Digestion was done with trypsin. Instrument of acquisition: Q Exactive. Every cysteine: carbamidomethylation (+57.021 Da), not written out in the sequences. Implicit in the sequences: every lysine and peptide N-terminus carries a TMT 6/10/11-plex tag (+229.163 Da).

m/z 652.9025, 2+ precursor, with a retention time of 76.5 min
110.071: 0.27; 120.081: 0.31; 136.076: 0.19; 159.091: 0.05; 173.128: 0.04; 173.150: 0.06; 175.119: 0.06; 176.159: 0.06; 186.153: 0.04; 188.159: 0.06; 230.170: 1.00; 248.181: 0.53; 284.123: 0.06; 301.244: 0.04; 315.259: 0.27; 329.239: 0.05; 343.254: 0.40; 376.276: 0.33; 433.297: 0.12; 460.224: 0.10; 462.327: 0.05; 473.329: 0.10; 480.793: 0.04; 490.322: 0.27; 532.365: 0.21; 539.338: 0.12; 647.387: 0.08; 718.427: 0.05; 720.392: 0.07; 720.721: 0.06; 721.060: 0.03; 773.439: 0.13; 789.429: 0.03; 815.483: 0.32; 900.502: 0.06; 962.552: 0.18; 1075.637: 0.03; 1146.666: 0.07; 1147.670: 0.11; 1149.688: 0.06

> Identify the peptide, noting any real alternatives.
IFPADVGK (confidence 0.99)

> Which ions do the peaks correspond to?
230.170 = cleaved tag, 343.254 = b1, 376.276 = y1, 815.483 = y6, 120.081 = F immonium, 315.259 = a1, 490.322 = b2, 532.365 = y3, 962.552 = y7, 773.439 = b5, 433.297 = y2, 647.387 = y4, 284.123 = internal PAD, 462.327 = a2, 718.427 = y5

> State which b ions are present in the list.
b1, b2 and b5.

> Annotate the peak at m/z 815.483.
The peak at m/z 815.483 belongs to y6, i.e. the last 6 residues (PADVGK), charge 1+.

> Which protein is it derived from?
Sushi domain-containing protein (LOC519737, A0A3Q1LSC6), residues 51 to 58.

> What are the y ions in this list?
y1, y2, y3, y4, y5, y6 and y7.